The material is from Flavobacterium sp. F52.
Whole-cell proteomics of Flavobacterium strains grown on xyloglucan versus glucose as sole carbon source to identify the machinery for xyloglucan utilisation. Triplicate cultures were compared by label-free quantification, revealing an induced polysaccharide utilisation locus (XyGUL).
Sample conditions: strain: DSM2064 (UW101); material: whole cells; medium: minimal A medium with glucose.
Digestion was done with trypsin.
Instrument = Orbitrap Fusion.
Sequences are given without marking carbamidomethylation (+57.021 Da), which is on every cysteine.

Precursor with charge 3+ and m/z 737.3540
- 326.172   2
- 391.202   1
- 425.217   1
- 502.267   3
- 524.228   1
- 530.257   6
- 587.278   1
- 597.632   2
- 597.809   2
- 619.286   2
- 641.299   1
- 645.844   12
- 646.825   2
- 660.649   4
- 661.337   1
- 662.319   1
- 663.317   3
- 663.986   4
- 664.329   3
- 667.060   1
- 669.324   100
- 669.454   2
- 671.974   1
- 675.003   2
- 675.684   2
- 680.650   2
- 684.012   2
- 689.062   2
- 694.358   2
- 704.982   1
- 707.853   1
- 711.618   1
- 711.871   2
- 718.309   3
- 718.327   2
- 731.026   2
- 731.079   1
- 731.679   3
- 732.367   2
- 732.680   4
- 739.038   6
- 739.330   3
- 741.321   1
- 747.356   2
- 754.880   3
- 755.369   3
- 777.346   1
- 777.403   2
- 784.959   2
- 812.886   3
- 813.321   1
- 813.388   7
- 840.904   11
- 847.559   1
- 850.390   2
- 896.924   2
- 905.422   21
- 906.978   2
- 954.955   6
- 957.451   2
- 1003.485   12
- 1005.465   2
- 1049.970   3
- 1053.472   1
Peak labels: 645.84 y12++ | 754.88 y14++ +SM | 840.90 y16++ +GD | 905.42 y17++ +E | 954.96 y18++ +V | 1003.49 y19++ +P | 669.32 y19+++ | 530.26 b5 | 587.28 b6 +G | 502.27 a5 | 731.68 precursor-NH3+++ | 326.17 internal-PVE
Candidate: GFPVEGDSMPPHEDGSIIIGR, 90%
PTMs: none
Theoretical neutral mass: 2209.0474 Da
Share of listed intensity explained: 62%
Bond coverage: 7 of 20
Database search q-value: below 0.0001
Protein match: HTH-type transcriptional regulator Xre (xre_1, A0A1G5K861)
Position in protein: 136-156
Measured neutral mass: 2209.040 Da
Order not shown by the fragments: G1-F2, S8-M9, P10-R21